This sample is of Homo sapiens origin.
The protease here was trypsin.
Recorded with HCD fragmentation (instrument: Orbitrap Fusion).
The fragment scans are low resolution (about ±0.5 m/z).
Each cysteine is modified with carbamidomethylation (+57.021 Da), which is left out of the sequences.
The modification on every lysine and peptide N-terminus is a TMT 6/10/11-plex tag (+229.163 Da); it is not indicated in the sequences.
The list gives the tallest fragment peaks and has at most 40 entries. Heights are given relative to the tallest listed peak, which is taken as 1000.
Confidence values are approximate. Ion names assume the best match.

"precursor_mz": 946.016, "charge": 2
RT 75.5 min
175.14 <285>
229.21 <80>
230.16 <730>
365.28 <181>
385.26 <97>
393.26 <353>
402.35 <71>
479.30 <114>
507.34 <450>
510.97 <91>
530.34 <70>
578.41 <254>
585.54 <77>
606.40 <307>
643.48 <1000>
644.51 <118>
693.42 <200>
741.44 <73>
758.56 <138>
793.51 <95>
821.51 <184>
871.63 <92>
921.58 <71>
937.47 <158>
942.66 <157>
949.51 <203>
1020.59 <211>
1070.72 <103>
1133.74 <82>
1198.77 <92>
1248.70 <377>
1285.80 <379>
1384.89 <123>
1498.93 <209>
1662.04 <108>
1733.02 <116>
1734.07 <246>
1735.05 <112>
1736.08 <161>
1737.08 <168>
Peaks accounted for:
y1: 175.14
y3: 402.35
y4: 530.34
y5: 643.48
y6: 758.56
y7: 871.63
y8: 942.66
y9: 1070.72
y10: 1198.77
y11: 1285.80
y12: 1384.89
y13: 1498.93
b1: 393.26
b2: 507.34
b3: 606.40
b4: 693.42
b5: 821.51
b6: 949.51
b7: 1020.59
b8: 1133.74
b9: 1248.70
y3-NH3: 385.26
y6-NH3: 741.44
a1: 365.28
a2: 479.30
a3: 578.41
a5: 793.51
a6: 921.58
y5 isotope: 644.51
Best candidate: YNVSQQALDLQNLR (prob. 0.99)
Formula: C79[13C]4H136N23[15N]O26 | Calculated monoisotopic mass: 1890.0162 Da | Matched intensity: 75% | Cleavages seen: 12 of 13 | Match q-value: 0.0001 | Neutral mass: 1890.017 Da | Residues the ladder does not order: N12-L13